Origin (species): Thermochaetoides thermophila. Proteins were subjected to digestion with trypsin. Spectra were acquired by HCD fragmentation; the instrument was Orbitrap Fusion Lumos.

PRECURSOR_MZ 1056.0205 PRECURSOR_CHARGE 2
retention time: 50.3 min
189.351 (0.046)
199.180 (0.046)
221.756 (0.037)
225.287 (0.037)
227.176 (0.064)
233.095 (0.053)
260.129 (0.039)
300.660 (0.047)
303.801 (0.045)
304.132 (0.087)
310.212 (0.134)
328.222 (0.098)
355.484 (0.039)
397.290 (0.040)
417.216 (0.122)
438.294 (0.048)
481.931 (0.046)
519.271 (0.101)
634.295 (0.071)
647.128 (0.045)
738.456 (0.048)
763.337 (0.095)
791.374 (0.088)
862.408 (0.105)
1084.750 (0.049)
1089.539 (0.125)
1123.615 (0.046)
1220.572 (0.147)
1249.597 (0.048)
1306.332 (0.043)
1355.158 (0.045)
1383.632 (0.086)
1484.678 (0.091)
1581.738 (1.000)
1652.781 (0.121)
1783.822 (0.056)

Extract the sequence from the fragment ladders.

Taking the precursor at m/z 1056.0205 with its charge of 2+, we get a neutral mass of 2110.026 Da.

y ladder, read from the C-terminal end, beginning with water plus a proton (19.018):
y? 519.271: +500.253 = an unresolved gap
y? 634.295: +115.024 = D
y? 763.337: +129.042 = E
y? 862.408: +99.071 = V
y? 1089.539: +227.131 = tentatively A + R, or L/I + N, or Q + V, order unknown
y? 1220.572: +131.033 = M
y? 1383.632: +163.060 = Y
y? 1484.678: +101.046 = T
y? 1581.738: +97.060 = P
y? 1652.781: +71.043 = A
y? 1783.822: +131.041 = M
Whole peptide (MH+) minus the last y ion: 327.21 = an unresolved gap

b series from the N-terminal end, starting value H+ (1.007):
b2 227.176: +226.169 = tentatively L/I + L/I
b3 328.222: +101.046 = T

Combined: <gap 226.169>TMAPTYM<gap 227.131>VED<gap 500.253>. These steps give only the mass of each gap.

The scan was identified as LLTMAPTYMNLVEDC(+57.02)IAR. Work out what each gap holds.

226.169 = LL (calculated 226.168)
227.131 = NL (calculated 227.127)
500.253 = C(+57.02)IAR (calculated 500.253)
Calculated mass 2110.026 Da; observed 2110.026 Da.

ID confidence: 99%
Ions assigned: 199.180: a2; 227.176: b2; 233.095: int TM; 304.132: int TMA; 310.212: b3-18; 328.222: b3; 417.216: int LTMA; 519.271: y4; 634.295: y5; 763.337: y6; 791.374: y13^2+; 862.408: y7; 1089.539: y9; 1220.572: y10; 1383.632: y11; 1484.678: y12; 1581.738: y13; 1652.781: y14; 1783.822: y15